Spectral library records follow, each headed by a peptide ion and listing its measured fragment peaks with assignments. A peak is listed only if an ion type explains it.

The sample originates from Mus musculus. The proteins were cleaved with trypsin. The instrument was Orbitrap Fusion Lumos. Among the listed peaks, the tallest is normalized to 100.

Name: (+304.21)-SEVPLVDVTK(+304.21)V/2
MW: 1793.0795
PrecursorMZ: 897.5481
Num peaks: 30
183.149 4 int(PL-CO)
211.144 6 int(PL)
305.214 19 whole tag
310.213 3 int(VPL)
364.252 4 a1
392.247 16 b1
425.240 10 int(PLVD)
493.294 11 a2
503.279 6 b2-H2O
521.289 88 b2
524.307 5 int(PLVDV)
550.389 20 y2
592.363 31 a3
620.358 100 b3
651.436 31 y3
717.411 6 b4
748.452 3 int(DVTK(+304.21))
750.505 26 y4
802.499 6 a5
830.496 21 b5
865.531 24 y5
929.564 19 b6
964.600 10 y6
1044.592 33 b7
1143.660 8 b8
1156.723 5 y8-H2O
1174.736 69 y8
1244.709 7 b9
1273.805 8 y9
1677.013 8 b10
ID confidence: confident, 99%